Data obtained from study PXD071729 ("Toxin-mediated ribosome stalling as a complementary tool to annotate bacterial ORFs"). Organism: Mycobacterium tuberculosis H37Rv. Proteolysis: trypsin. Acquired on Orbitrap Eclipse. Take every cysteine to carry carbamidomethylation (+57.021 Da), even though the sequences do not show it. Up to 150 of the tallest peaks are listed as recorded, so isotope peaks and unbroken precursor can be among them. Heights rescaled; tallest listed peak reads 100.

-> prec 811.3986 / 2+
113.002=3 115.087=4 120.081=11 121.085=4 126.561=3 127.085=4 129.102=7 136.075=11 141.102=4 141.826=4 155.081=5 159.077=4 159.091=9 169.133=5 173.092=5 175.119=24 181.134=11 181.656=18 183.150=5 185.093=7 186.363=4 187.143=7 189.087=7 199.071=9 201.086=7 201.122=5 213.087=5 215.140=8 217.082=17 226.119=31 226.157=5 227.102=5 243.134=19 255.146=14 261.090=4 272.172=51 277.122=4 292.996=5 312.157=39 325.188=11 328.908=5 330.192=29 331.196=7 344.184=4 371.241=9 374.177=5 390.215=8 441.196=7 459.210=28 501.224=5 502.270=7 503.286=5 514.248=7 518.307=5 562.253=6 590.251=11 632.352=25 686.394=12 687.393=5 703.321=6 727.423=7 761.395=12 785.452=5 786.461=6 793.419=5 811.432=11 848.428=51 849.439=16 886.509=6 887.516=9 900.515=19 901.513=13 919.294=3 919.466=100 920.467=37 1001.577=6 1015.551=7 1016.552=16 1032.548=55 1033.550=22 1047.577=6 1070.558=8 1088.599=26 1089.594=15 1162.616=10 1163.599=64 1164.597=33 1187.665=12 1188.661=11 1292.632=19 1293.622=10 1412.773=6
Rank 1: DTLEMIASENFVPR
ID confidence: confident
Modifications: none; Calculated mass: 1620.7818 Da; Precursor mass error: +0.5 ppm; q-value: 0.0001; Protein's organism: Mycobacterium tuberculosis; Stretches of unproven order: D1-T2
Matched peaks: y_1 175.119, y_2 272.172, y_3 371.241, y_4 518.307, y_5 632.352, y_6 761.395, y_7 848.428, y_8 919.466, y_9 1032.548, y_10 1163.599, y_11 1292.632, b_2 217.082, b_4 459.210, b_5 590.251, y_2-NH3 255.146, b_2-H2O 199.071, b_3-H2O 312.157, b_4-H2O 441.196, a_2 189.087, a_5 562.253, int AS 159.077, int TL-CO 187.143, int TL 215.140, int LE 243.134, int EM 261.090, int TLE 344.184, int LEM 374.177, F immonium 120.081, y_7 iso1 849.439, y_8 iso1 920.467, y_9 iso1 1033.550, y_10 iso1 1164.597